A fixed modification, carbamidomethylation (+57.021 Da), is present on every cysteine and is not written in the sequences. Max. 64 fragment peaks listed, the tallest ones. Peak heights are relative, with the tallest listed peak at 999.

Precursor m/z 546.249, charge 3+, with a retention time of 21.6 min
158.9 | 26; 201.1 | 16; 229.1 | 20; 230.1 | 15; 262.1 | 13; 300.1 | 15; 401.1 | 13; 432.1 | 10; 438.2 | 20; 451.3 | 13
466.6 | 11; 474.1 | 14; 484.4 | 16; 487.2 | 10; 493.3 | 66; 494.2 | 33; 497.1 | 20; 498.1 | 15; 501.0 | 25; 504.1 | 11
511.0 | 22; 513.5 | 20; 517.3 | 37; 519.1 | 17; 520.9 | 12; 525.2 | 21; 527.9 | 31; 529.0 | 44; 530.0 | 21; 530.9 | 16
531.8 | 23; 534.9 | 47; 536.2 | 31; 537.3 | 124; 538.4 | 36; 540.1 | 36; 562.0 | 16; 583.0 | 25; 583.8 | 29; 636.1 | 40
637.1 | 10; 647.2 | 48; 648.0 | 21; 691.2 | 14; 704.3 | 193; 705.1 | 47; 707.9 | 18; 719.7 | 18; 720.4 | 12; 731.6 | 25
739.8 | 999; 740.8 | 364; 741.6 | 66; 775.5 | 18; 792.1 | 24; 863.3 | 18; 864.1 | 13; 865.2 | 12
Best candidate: SAANKPGM[Oxidation]EVDNEMK, about even; alternatively SAANKPGMEVDNEM[Oxidation]K, about even
Ion assignments (best match): [(739.8, "y13++"), (704.3, "y12++"), (534.9, "y9++"), (158.9, "b2")]

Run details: Proteins were proteolysed with trypsin. Fragmentation mode: CID. Fragment tolerance: 0.5 m/z.